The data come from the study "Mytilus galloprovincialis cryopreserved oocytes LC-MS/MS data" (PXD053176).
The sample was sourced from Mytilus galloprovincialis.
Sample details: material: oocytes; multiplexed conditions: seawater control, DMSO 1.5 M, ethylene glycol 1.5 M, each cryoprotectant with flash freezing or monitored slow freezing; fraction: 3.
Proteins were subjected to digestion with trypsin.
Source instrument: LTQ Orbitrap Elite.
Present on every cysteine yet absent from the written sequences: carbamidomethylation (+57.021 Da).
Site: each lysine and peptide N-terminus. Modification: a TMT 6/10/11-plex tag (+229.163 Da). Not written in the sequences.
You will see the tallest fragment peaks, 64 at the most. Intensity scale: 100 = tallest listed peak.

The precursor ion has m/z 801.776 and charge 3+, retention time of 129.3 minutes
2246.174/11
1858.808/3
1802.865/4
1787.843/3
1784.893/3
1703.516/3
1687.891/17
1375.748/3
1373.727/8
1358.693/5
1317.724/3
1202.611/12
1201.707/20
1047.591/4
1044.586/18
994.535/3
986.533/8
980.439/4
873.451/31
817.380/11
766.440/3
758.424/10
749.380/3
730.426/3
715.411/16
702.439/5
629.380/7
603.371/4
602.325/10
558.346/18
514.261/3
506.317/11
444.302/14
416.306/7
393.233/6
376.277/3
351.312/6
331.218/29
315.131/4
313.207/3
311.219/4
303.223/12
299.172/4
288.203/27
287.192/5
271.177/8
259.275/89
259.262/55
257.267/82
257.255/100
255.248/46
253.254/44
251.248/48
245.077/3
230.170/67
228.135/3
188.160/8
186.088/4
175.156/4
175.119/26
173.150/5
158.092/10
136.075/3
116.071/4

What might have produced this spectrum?
TINAEDLTDKELANELR [very strong, 99%]

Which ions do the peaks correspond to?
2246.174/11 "?"
1858.808/3 "?"
1802.865/4 "?"
1787.843/3 "?"
1784.893/3 "?"
1703.516/3 "?"
1687.891/17 "?"
1375.748/3 "?"
1373.727/8 "?"
1358.693/5 "?"
1317.724/3 "?"
1202.611/12 "b9"
1201.707/20 "y8"
1047.591/4 "?"
1044.586/18 "?"
994.535/3 "?"
986.533/8 "b7"
980.439/4 "?"
873.451/31 "b6"
817.380/11 "?"
766.440/3 "?"
758.424/10 "b5"
749.380/3 "?"
730.426/3 "a5"
715.411/16 "y6"
702.439/5 "?"
629.380/7 "b4"
603.371/4 "?"
602.325/10 "y5"
558.346/18 "b3"
514.261/3 "y4-17"
506.317/11 "?"
444.302/14 "b2"
416.306/7 "a2"
393.233/6 "?"
376.277/3 "?"
351.312/6 "?"
331.218/29 "b1"
315.131/4 "NAE internal"
313.207/3 "?"
311.219/4 "?"
303.223/12 "a1"
299.172/4 "INA internal"
288.203/27 "y2"
287.192/5 "?"
271.177/8 "y2-17"
259.275/89 "?"
259.262/55 "?"
257.267/82 "?"
257.255/100 "?"
255.248/46 "?"
253.254/44 "?"
251.248/48 "?"
245.077/3 "?"
230.170/67 "cleaved tag"
228.135/3 "?"
188.160/8 "?"
186.088/4 "?"
175.156/4 "?"
175.119/26 "y1"
173.150/5 "?"
158.092/10 "y1-17"
136.075/3 "?"
116.071/4 "?"

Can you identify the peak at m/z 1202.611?
The peak at m/z 1202.611 comes from b9, that is, the first 9 residues (TINAEDLTD), charge 1+.

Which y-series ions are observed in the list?
y1, y2, y5, y6 and y8.

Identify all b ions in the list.
b1, b2, b3, b4, b5, b6, b7 and b9.